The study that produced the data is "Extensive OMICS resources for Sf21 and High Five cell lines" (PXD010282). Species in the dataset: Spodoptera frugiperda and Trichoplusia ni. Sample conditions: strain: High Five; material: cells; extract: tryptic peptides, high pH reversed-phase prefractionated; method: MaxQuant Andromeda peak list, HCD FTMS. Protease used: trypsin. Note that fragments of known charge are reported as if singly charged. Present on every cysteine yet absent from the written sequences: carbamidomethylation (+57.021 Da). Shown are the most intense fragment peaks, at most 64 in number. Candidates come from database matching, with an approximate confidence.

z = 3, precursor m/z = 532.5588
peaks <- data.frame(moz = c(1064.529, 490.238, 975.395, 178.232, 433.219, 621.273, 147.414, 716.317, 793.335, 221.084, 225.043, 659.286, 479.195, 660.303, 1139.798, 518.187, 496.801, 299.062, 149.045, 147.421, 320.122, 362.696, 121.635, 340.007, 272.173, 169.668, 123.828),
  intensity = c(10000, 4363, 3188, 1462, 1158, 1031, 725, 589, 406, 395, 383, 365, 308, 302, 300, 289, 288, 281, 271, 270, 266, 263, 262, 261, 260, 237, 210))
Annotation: {"y5+": 433.219, "b9-H2O++": 479.195, "y6+": 490.238, "y12-NH3++": 518.187, "y7+": 621.273, "b5+": 659.286, "b6+": 716.317, "y9+": 793.335, "b9+": 975.395}
Best candidate: RWSNDGSGDMGGGSGR (fairly confident)
Elemental formula: C61H94N24O25S
Monoisotopic mass: 1594.6543 Da
Matched intensity: 42%
Measured neutral mass: 1594.655 Da
Residues whose order the peaks leave open: R1-D5, G8-D9, G12-R16